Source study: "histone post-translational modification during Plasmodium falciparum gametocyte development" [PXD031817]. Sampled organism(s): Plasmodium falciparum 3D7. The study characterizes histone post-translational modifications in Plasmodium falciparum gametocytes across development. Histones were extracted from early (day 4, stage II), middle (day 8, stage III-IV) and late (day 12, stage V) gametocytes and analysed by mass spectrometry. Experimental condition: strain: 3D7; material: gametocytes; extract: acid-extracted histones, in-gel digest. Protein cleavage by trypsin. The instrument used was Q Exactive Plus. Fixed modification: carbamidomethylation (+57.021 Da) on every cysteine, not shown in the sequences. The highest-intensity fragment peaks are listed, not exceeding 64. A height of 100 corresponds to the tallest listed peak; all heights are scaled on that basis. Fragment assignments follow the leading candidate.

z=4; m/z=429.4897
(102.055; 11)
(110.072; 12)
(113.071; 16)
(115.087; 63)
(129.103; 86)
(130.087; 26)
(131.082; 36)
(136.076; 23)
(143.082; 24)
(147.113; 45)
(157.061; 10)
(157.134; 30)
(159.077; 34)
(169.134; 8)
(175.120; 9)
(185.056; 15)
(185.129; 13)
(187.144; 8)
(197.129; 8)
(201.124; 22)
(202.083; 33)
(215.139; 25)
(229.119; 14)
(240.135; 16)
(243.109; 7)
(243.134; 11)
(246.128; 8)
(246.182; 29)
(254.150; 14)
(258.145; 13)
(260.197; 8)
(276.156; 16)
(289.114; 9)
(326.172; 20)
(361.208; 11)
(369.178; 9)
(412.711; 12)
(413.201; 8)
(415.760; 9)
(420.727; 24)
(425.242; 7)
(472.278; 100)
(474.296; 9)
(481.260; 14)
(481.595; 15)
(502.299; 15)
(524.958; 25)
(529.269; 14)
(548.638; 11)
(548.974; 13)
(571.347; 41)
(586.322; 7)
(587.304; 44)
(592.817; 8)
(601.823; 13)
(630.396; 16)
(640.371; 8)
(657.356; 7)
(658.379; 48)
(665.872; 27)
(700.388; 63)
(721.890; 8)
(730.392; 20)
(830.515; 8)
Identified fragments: 102.06 Imm-E | 115.09 a2 | 129.10 y1-H2O | 130.09 y1-NH3 | 143.08 b2 | 147.11 y1 | 260.20 y2 | 415.76 y7++ | 502.30 y4 | 524.96 y13+++ | 548.64 y14+++ | 548.97 y14+++ M+1 | 592.82 y10-H2O++ | 601.82 y10++ | 630.40 y5 | 657.36 y11-NH3++ | 665.87 y11++ | 730.39 y12++ | 830.52 y7
Peptide call: AALEKENESLKNQLK (99%)
Modifications: none; Chemical formula: C73H127N21O26; Monoisotopic mass: 1713.9261 Da; Precursor error: +2.1 ppm; Intensity explained: 33%; Bonds covered: 10 of 14; Order taken from the database: E6-E8, S9-L10, N12-Q13